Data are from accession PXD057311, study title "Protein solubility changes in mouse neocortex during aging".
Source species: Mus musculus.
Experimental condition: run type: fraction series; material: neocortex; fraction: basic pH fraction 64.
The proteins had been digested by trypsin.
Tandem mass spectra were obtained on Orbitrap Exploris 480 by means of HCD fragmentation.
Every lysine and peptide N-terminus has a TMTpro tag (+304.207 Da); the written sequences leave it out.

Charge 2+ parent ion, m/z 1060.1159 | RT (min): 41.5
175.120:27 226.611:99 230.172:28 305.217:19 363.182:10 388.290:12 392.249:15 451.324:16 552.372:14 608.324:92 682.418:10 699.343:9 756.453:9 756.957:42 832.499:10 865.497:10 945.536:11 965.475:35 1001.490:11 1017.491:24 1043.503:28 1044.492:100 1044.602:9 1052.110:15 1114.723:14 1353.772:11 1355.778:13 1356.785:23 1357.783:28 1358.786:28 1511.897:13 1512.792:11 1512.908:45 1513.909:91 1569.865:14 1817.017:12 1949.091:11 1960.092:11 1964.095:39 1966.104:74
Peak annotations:
451.324	y1 +K
552.372	y2 +T
1511.897	y8
756.453	y8++
392.249	b1 +S
608.324	b3 +TD
305.217	tag ion
Proposed sequence: STDPETAKETK (0.90)
Modifications: only the fixed ones
Share of listed intensity explained: 16%
Order taken from the database: T2-D3, P4-E9